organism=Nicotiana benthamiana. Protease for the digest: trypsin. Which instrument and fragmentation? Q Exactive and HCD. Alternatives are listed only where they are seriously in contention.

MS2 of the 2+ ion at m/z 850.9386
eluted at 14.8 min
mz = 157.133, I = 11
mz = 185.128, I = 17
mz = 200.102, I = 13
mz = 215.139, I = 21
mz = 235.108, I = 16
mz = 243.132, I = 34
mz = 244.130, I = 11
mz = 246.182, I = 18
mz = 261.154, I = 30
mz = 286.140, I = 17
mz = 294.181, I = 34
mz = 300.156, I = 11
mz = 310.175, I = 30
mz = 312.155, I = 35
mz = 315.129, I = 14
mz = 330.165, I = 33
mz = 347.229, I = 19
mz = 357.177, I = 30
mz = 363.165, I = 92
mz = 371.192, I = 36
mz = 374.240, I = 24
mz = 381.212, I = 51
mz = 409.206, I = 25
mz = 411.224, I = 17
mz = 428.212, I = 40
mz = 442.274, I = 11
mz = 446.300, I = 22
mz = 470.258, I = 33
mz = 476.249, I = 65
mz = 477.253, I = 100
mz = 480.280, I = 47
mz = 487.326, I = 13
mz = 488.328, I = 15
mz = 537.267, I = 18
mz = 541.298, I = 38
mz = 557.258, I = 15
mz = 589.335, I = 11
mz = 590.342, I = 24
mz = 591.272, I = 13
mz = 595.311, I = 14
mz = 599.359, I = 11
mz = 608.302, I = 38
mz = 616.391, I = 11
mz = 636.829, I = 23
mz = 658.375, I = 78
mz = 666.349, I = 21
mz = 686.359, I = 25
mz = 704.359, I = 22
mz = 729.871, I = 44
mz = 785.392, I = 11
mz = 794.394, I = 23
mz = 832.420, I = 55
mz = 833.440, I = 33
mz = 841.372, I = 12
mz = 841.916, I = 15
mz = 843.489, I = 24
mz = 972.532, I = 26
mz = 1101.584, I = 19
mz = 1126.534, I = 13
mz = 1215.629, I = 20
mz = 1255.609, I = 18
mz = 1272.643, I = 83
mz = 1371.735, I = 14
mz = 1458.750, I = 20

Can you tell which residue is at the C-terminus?
Lysine, written K.

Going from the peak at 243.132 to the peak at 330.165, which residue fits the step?
The separation is 87.033, consistent with serine (S) at residue mass 87.032.

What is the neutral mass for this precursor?
The m/z less the proton mass (1.00728), all multiplied by 2, is 1699.863 Da.

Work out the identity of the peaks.
y(2) 246.182, y(3) 347.229, y(4) 446.300, y(6) 658.375, y(8) 843.489, y(9) 972.532, y(10) 1101.584, y(11) 1215.629, y(12) 1272.643, y(12)²⁺ 636.829, y(13) 1371.735, y(13)²⁺ 686.359, y(14) 1458.750, y(14)²⁺ 729.871, y(15)²⁺ 794.394, b(2) 243.132, b(3) 330.165, y(12)-NH3 1255.609, y(15)-H2O²⁺ 785.392, b(3)-H2O 312.155, b(4)-H2O 411.224, b(8)-NH3 841.372, a(2) 215.139, int SVG 244.130

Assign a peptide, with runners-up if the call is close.
IESVGNEEGKPDVTVK
Assignment confidence: confident, 99%

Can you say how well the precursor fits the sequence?
Expected m/z 850.9387; deviation -0.1 ppm.

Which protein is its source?
peptidylprolyl isomerase (LOC104232120, A0A1U7WUE8, Nicotiana sylvestris), residues 152 to 167; the same sequence is also encoded elsewhere (other genes: 2).

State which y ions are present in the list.
y2, y3, y4, y6, y8, y9, y10, y11, y12, y13, y14 and y15.

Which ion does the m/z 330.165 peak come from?
That's b(3) at m/z 330.165, in other words the first 3 residues (IES), charge 1+.